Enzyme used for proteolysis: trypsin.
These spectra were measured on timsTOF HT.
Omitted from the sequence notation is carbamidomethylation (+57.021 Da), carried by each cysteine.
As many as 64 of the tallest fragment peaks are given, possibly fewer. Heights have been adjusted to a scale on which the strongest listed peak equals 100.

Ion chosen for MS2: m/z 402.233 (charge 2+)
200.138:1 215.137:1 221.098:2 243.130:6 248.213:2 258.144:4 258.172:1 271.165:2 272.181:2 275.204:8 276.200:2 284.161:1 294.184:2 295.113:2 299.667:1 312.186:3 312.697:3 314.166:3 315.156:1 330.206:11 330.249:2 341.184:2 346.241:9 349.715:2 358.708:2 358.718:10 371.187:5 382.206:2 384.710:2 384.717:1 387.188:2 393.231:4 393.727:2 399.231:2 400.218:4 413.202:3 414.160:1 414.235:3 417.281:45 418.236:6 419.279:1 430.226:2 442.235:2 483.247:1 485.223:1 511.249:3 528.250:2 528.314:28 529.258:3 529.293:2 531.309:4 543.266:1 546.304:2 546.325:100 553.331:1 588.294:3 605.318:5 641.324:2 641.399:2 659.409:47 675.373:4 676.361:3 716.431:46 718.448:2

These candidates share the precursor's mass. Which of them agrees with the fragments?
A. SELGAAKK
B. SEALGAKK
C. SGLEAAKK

C, peptide SGLEAAKK. Matched b and y fragment ions: 7 for A, 5 for B and 11 for C.

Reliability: 99%
Fragment annotation:
internal-AK 200.138
b3 258.144
y2 275.204
y6++ 330.206
y3 346.241
y7-H2O++ 349.715
y7++ 358.718
b4 387.188
prec-H2O++ 393.231
prec-NH3++ 393.727
internal-EAAK 400.218
y4 417.281
b6-H2O 511.249
y5-H2O 528.314
b6 529.258
y5-NH3 529.293
y5 546.325
y6-H2O 641.399
y6 659.409
y7 716.431